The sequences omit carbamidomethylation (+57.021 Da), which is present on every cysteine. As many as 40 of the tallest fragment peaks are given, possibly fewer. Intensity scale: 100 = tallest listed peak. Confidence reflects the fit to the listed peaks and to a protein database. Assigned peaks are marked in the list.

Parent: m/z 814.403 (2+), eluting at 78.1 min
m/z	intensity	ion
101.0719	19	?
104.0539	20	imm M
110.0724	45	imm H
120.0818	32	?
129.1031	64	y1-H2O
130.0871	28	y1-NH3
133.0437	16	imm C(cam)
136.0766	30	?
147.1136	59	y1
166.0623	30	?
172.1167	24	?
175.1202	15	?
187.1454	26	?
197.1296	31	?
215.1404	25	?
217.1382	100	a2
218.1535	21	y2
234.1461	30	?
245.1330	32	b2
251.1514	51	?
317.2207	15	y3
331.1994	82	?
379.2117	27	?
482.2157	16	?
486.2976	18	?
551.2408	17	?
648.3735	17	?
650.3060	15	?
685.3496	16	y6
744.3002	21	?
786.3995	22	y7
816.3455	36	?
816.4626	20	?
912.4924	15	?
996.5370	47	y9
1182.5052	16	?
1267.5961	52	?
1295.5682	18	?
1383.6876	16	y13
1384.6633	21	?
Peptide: MITGDNPLTACHVAK 99%
Modified residues: only the fixed ones
Molecular formula: C68H114N20O22S2
Monoisotopic mass: 1626.7858 Da
Explained intensity: 42%
Backbone bonds with an ion: 7 of 14
Source protein: Ion-transporting P-type ATPase (SPF1, Q59Q34)
Observed mass: 1626.791 Da
Peptide ends: one end was not made by the enzyme

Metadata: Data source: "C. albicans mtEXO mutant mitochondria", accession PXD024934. The sample was obtained from Candida albicans. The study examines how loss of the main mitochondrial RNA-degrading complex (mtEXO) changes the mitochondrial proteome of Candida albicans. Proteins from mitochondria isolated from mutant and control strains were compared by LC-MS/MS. Sample conditions: material: isolated mitochondria; extract: FASP trypsin digest. Proteins were proteolysed with trypsin. Setup: LTQ Orbitrap Elite, HCD.